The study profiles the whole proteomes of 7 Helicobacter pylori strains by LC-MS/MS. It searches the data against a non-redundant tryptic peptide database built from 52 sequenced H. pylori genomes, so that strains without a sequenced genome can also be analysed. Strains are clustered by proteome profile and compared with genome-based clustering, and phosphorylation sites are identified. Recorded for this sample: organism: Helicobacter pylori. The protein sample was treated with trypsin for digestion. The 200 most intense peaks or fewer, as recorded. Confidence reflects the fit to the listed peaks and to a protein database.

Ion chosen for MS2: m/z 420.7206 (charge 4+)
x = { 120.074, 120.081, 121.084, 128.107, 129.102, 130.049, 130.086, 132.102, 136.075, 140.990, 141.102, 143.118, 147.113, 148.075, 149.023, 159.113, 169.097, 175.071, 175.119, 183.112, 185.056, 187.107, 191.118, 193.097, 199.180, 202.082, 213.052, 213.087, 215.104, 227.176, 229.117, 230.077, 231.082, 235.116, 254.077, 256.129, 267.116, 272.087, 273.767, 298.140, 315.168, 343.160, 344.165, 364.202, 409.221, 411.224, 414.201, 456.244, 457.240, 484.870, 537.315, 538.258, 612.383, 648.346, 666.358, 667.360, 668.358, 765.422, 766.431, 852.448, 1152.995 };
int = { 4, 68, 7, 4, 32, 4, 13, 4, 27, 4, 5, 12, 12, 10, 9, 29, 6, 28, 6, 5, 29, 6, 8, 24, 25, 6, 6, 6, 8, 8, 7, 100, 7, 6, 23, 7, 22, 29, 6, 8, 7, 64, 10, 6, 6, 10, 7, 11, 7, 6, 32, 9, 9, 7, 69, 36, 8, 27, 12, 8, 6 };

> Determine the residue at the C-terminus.
Lysine, symbol K.

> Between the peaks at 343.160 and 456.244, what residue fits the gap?
They sit 113.084 apart, and that matches leucine or isoleucine (L/I) (residue mass 113.084).

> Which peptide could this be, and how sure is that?
DNLIAVDSSVESFRK
Match confidence: secure
Competing matches: -

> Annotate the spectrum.
y1 147.113; y4 537.315; y5 666.358; y6 765.422; y7 852.448; b2 230.077; b3 343.160; b4 456.244; y1-H2O 129.102; y1-NH3 130.086; y5-H2O 648.346; b2-NH3 213.052; a2 202.082; a3 315.168; internal-SV-CO 159.113; internal-SV-H2O 169.097; internal-SS 175.071; internal-SV 187.107; internal-LI-CO 199.180; internal-VD 215.104; internal-LI 227.176; internal-VE 229.117; Imm-F 120.081; Imm-F 13C 121.084; b2 13C 231.082; b3 13C 344.165; y5 13C 667.360; y5 13C2 668.358; y6 13C 766.431